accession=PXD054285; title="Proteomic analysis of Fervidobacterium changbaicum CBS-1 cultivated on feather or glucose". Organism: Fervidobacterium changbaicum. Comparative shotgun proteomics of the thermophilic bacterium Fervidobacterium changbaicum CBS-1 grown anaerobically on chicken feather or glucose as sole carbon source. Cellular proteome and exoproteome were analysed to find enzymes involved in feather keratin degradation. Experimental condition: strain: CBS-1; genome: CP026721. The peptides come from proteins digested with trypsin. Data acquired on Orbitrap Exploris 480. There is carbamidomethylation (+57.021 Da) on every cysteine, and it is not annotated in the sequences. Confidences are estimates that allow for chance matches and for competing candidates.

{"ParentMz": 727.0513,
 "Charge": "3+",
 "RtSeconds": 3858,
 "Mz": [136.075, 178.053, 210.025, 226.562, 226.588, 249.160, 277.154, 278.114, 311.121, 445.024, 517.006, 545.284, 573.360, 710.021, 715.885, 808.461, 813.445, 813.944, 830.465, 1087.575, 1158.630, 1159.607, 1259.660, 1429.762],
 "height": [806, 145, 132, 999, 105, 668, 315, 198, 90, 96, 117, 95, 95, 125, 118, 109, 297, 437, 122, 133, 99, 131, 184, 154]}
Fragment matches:
136.075,Imm-Y
249.160,a2+
277.154,b2+
278.114,internal YN
813.445,y16++
813.944,y16++ isotope
830.465,y7+
1087.575,y10+
1259.660,y12+
1429.762,y14+
Putative peptide: YIYNPVGLTAGEAEQLKGQK
Certainty: high, 90%
Alternatives: none
PTMs: none; Monoisotopic mass: 2178.1321 Da; Precursor error: -0.0 ppm; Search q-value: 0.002; Protein: ABC transporter substrate-binding protein (CBS1_04840, A0ABX5QRL8); Species: Fervidobacterium changbaicum; Cleavage: one end was not made by the enzyme; Order not fixed by the main ion series: Y1-I2, Y3-N4, P5-V6, G7-L8, T9-A10, G11-A13, E14-K20